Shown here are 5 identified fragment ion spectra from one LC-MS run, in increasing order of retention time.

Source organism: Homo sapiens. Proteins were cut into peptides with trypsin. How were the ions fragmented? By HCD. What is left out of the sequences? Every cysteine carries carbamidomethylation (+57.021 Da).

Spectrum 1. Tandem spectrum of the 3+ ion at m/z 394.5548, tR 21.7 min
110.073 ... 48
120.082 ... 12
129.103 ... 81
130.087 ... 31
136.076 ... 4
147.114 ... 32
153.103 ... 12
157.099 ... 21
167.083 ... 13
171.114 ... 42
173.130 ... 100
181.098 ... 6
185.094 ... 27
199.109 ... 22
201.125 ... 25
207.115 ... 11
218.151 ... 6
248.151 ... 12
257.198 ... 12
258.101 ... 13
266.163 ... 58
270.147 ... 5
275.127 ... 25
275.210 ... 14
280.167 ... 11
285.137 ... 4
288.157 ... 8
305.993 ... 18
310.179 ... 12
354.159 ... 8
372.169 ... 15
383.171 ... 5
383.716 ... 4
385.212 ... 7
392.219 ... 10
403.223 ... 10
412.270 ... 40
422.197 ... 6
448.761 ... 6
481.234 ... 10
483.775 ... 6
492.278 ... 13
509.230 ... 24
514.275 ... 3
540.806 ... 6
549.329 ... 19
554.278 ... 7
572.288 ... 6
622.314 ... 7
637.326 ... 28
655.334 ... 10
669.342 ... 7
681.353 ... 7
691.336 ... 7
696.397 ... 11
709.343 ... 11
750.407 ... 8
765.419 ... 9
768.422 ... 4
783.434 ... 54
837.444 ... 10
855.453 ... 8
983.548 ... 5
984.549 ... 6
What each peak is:
m/z 129.10: y1-H2O
m/z 783.43: y6
m/z 110.07: immonium H
m/z 171.11: a2
m/z 412.27: y3
m/z 147.11: y1
m/z 130.09: y1-NH3
m/z 509.23: int. SFHH
m/z 199.11: b2
m/z 549.33: y4
m/z 372.17: int. SFH
m/z 275.21: y2
m/z 492.28: y8^2
m/z 120.08: immonium F
m/z 257.20: y2-H2O
m/z 696.40: y5
m/z 403.22: int. HHK
m/z 392.22: y6^2
m/z 765.42: y6-H2O
m/z 354.16: int. SFH-H2O
m/z 288.16: int. SIS
m/z 669.34: int. PSISFH
m/z 385.21: int. PSIS
m/z 422.20: int. FHH
m/z 984.55: y8 M+1
m/z 448.76: y7^2
m/z 540.81: y9^2
m/z 181.10: b2-H2O
m/z 270.15: int. SIS-H2O
m/z 983.55: y8
Potential peptides:
1) TPSISFHHKK: 99%
Protein: Serine-rich coiled-coil domain-containing protein 1 (CCSER1, Q9C0I3)
Precursor neutral mass: 1180.643 Da

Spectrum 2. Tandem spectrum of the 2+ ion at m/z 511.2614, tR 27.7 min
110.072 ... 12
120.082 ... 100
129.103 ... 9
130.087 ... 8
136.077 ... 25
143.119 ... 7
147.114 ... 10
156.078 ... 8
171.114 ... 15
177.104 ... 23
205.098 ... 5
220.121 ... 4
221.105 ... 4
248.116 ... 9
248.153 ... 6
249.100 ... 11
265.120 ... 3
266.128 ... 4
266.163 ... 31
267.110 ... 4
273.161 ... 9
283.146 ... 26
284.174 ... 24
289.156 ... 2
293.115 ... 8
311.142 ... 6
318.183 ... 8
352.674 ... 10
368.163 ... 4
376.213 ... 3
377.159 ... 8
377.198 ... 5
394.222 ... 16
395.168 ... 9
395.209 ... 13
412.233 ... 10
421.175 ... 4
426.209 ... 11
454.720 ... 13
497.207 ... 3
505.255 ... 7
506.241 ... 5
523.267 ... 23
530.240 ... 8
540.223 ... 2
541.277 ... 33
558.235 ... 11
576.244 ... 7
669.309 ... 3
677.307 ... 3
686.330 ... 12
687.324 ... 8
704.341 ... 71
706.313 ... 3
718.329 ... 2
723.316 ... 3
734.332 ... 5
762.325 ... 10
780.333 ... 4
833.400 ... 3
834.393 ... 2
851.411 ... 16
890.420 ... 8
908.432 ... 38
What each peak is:
m/z 120.08: immonium F
m/z 704.34: y5
m/z 908.43: y7
m/z 541.28: y4
m/z 266.16: y2-H2O
m/z 283.15: int. FY-CO
m/z 136.08: immonium Y
m/z 284.17: y2
m/z 177.10: int. GF-CO
m/z 523.27: y4-H2O
m/z 394.22: y3-H2O
m/z 851.41: y6
m/z 171.11: b2
m/z 395.21: y3-NH3
m/z 454.72: y7^2
m/z 110.07: immonium H
m/z 686.33: y5-H2O
m/z 426.21: y6^2
m/z 558.24: int. YEQH
m/z 352.67: y5^2
m/z 147.11: y1
m/z 412.23: y3
m/z 395.17: int. EQH
m/z 129.10: y1-H2O
m/z 318.18: b3
m/z 377.16: int. EQH-H2O
m/z 890.42: y7-H2O
m/z 130.09: y1-NH3
m/z 293.12: int. YE
m/z 143.12: a2
m/z 311.14: int. FY
m/z 205.10: int. GF
m/z 421.18: int. YEQ
m/z 266.13: int. QH
m/z 368.16: int. GFY
m/z 265.12: int. YE-CO
m/z 497.21: int. GFYE
m/z 833.40: y6-H2O
Potential peptides:
1) LGFYEQHK: 99%
Protein: Serine-rich coiled-coil domain-containing protein 1 (CCSER1, Q9C0I3)
Precursor neutral mass: 1020.508 Da

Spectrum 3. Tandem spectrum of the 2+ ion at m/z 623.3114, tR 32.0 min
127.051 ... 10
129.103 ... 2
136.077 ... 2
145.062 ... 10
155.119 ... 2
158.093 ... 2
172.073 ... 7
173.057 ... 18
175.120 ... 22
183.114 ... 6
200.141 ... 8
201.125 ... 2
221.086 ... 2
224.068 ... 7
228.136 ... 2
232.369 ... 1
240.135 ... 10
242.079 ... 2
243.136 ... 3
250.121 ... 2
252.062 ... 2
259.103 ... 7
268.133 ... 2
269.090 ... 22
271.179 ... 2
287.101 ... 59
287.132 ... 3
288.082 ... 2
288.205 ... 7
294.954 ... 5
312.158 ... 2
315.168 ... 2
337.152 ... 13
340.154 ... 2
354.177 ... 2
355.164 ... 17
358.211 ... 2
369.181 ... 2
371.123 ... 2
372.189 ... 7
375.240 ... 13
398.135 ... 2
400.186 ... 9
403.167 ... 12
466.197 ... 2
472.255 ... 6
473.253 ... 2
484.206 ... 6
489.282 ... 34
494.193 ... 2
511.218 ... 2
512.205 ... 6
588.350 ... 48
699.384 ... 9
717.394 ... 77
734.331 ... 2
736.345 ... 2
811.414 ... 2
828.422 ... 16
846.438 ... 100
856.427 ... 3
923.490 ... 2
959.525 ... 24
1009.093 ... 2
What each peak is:
m/z 846.44: y7
m/z 717.39: y6
m/z 287.10: b3
m/z 588.35: y5
m/z 489.28: y4
m/z 959.53: y8
m/z 269.09: b3-H2O
m/z 175.12: y1
m/z 173.06: b2
m/z 828.42: y7-H2O
m/z 375.24: y3
m/z 145.06: a2
m/z 400.19: b4
m/z 699.38: y6-H2O
m/z 200.14: int. NI-CO
m/z 172.07: int. GN
m/z 372.19: a4
m/z 259.10: a3
m/z 288.21: y2
m/z 472.26: y4-NH3
m/z 183.11: int. SL-H2O
m/z 512.21: b5-NH3
m/z 243.14: int. IE
m/z 315.17: int. NSL
m/z 201.13: int. SL
m/z 228.14: int. NI
m/z 271.18: y2-NH3
m/z 358.21: y3-NH3
m/z 158.09: y1-NH3
m/z 511.22: b5-H2O
Potential peptides:
1) DGNIEEVNSLR: 99%
Protein: Serine-rich coiled-coil domain-containing protein 1 (CCSER1, Q9C0I3)
Precursor neutral mass: 1244.608 Da

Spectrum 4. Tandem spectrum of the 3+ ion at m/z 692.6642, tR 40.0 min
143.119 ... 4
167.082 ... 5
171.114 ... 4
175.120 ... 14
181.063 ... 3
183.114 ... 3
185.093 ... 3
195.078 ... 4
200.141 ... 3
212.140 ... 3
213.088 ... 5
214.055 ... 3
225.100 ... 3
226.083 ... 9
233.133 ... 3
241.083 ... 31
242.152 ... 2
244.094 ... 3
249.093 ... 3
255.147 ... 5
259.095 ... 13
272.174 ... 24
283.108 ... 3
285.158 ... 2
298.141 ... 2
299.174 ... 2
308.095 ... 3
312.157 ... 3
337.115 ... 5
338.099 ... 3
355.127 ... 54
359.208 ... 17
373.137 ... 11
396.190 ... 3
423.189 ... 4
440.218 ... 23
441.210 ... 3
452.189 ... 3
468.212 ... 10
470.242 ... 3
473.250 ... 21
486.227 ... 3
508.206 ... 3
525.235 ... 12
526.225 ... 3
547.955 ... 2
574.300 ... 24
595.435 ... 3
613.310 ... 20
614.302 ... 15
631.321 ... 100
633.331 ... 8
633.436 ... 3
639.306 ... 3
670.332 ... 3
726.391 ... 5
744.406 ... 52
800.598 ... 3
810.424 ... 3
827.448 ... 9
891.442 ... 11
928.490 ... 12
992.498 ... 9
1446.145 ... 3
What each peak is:
m/z 631.32: y6
m/z 355.13: b3-H2O
m/z 744.41: y7
m/z 241.08: b2-H2O
m/z 574.30: y5
m/z 272.17: y2
m/z 473.25: y4
m/z 613.31: y6-H2O
m/z 359.21: y3
m/z 175.12: y1
m/z 259.10: b2
m/z 928.49: y9-CH4SO
m/z 525.24: b5-H2O
m/z 373.14: b3
m/z 891.44: y8
m/z 468.21: b4-H2O
m/z 827.45: y8-CH4SO
m/z 226.08: int. EN-H2O
m/z 992.50: y9
m/z 255.15: y2-NH3
m/z 726.39: y7-H2O
m/z 167.08: int. SP-H2O
m/z 143.12: int. IG-CO
m/z 171.11: int. IG
m/z 639.31: b6-NH3
m/z 249.09: int. TM[Oxidation]
m/z 185.09: int. SP
m/z 486.23: b4
m/z 244.09: int. EN
m/z 285.16: int. NIG
m/z 299.17: int. GLQ
m/z 242.15: int. LQ
Potential peptides:
1) EENIGLQNGETM[Oxidation]LGTNSPR: 99%
Protein: Serine-rich coiled-coil domain-containing protein 1 (CCSER1, Q9C0I3)
Precursor neutral mass: 2074.971 Da

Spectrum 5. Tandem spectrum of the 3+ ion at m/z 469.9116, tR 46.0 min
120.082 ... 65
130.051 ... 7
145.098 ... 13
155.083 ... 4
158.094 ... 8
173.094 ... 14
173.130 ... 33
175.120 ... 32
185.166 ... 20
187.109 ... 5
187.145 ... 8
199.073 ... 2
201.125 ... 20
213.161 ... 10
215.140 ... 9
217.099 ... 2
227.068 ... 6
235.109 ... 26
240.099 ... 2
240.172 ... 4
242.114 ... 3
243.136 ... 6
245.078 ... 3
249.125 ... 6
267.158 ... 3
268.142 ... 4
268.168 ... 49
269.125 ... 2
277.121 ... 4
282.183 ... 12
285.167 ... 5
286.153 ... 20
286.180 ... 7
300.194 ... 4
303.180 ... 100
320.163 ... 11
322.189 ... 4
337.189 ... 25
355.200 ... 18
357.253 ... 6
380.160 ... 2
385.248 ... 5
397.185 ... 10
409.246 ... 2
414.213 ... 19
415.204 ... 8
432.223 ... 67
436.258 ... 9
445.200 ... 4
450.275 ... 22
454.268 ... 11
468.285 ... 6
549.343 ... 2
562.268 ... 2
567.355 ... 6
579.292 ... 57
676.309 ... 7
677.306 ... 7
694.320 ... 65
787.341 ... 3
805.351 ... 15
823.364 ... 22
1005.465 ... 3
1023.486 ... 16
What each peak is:
m/z 303.18: y2
m/z 432.22: y3
m/z 694.32: y5
m/z 120.08: immonium F
m/z 579.29: y4
m/z 268.17: b3-H2O
m/z 173.13: int. SL-CO
m/z 175.12: y1
m/z 823.36: y6
m/z 201.13: int. SL
m/z 286.15: y2-NH3
m/z 185.17: int. IV-CO
m/z 414.21: y3-H2O
m/z 1023.49: y8
m/z 805.35: y6-H2O
m/z 173.09: b2
m/z 145.10: a2
m/z 282.18: int. IVS-H2O
m/z 454.27: b5-H2O
m/z 213.16: int. IV
m/z 215.14: int. TI
m/z 187.15: int. TI-CO
m/z 158.09: y1-NH3
m/z 676.31: y5-H2O
m/z 286.18: b3
m/z 227.07: int. ED-H2O
m/z 249.13: int. FE-CO
m/z 357.25: a4
m/z 567.36: b6-H2O
m/z 243.14: int. LE
m/z 187.11: int. VS
m/z 385.25: b4
m/z 285.17: y2-H2O
m/z 277.12: int. FE
m/z 300.19: int. IVS
m/z 155.08: b2-H2O
m/z 245.08: int. ED
m/z 1005.47: y8-H2O
m/z 562.27: y4-NH3
Potential peptides:
1) ATIVSLEDFEQR: 99%
Protein: Nuclear distribution protein nudE-like 1 (NDEL1, Q9GZM8)
Precursor neutral mass: 1406.713 Da